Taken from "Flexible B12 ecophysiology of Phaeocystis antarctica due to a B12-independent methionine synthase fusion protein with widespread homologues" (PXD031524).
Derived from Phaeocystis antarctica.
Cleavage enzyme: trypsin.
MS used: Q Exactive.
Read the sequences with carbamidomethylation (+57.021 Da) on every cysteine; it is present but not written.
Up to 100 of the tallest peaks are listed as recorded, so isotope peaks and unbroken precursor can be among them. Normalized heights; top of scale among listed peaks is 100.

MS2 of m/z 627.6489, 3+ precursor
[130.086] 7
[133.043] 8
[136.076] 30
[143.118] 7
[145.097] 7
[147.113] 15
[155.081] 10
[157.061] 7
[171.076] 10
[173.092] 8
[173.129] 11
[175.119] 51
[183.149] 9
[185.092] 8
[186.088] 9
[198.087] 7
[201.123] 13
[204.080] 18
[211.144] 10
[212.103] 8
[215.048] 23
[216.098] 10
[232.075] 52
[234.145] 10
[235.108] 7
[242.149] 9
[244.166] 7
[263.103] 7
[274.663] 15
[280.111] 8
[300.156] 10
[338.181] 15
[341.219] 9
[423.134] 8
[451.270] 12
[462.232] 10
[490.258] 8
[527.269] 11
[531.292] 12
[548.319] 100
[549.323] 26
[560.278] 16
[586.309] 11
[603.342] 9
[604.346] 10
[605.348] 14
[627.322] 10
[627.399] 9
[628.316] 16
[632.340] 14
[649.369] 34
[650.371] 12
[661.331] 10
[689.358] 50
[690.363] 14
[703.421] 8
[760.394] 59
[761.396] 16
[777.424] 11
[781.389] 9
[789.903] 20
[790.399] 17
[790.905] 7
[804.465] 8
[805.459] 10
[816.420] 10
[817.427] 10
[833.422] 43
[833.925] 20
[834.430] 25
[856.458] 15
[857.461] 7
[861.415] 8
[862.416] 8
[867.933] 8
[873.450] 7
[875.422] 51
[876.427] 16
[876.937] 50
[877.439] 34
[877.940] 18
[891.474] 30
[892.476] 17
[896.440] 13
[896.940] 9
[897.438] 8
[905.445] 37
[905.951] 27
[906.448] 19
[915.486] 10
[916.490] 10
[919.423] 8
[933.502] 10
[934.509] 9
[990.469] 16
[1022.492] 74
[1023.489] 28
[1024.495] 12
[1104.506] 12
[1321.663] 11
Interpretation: AGSSTRPGFEGGQTPLYR
Estimated probability: 99%
Modified residues: none
Precursor error: +3.8 ppm
Intensity explained: 56%
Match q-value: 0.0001
From protein: Large ribosomal subunit protein uL15/eL18 domain-containing protein (PANT1444_LOCUS17886, A0A7S0HXP0)
Fragment ions: 548.319: y4+ | 760.394: y6-NH3+ | 175.119: y1+ | 876.937: y16++ | 833.422: y15++ | 905.445: y17++ | 877.439: y16++ iso1 | 649.369: y5+ | 891.474: y8+ | 136.076: imm(Y) | 905.951: y17++ iso1 | 549.323: y4+ iso1 | 834.430: y15++ iso2 | 789.903: y14++ | 833.925: y15++ iso1 | 906.448: y17++ iso2 | 877.940: y16++ iso2 | 892.476: y8+ iso1 | 790.399: y14++ iso1 | 560.278: b6+ | 990.469: b10+ | 761.396: y6-NH3+ iso1 | 274.663: y4++ | 338.181: y2+ | 632.340: y5-NH3+ | 896.440: y17-H2O++ | 451.270: y3+ | 531.292: y4-NH3+ | 650.371: y5+ iso1 | 1104.506: b12+ | 777.424: y6+ | 1321.663: y12+ | 155.081: int(PG) | 211.144: int(PL) | 661.331: y12++ | 216.098: b3+ | 183.149: int(PL-CO) | 896.940: y17-H2O++ iso1 | 186.088: int(GQ) | 781.389: y14-NH3++ | 862.416: b9+ iso1 | 897.438: y17-H2O++ iso2 | 861.415: b9+ | 867.933: y16-H2O++ | 198.087: b3-H2O+ | 790.905: y14++ iso2 | 873.450: y8-H2O+